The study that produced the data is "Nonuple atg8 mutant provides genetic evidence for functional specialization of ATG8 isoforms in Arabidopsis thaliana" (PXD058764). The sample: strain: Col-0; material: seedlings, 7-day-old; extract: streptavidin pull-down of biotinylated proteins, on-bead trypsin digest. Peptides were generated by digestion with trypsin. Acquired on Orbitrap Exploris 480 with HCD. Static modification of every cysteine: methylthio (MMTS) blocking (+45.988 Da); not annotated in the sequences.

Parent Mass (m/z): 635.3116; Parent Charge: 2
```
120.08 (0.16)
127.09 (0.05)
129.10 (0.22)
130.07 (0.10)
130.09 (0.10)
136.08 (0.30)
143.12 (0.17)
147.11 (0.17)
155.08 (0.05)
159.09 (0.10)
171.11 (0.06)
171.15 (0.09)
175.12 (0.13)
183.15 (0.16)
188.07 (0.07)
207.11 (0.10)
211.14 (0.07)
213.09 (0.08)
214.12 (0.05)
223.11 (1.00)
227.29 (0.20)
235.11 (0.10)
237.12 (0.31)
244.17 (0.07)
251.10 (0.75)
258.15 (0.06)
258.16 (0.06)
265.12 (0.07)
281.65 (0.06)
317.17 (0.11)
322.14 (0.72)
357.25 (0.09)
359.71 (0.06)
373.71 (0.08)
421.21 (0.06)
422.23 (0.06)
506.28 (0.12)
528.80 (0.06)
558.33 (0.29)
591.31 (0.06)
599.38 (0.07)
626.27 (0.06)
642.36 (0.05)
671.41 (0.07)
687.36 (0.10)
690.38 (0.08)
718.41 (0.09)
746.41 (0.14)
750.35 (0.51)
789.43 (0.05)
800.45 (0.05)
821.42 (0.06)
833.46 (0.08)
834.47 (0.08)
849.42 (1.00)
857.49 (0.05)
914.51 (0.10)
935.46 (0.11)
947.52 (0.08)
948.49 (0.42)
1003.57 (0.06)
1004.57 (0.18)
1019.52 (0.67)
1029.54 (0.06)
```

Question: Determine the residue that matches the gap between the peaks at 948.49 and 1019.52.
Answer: Difference 71.03, in line with alanine (A) (residue mass 71.04).

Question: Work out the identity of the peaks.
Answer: {"136.08": "immonium Y", "143.12": "internal-AV-CO", "171.11": "internal-AV", "175.12": "y1+", "207.11": "internal-YA-CO", "223.11": "a2+", "235.11": "internal-YA", "251.10": "b2+", "322.14": "b3+", "421.21": "b4+", "506.28": "y4+", "750.35": "y6+", "849.42": "y7+", "948.49": "y8+", "1019.52": "y9+"}

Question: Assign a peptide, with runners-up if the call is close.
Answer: SYAVVDEMVTR
Estimated confidence: 99%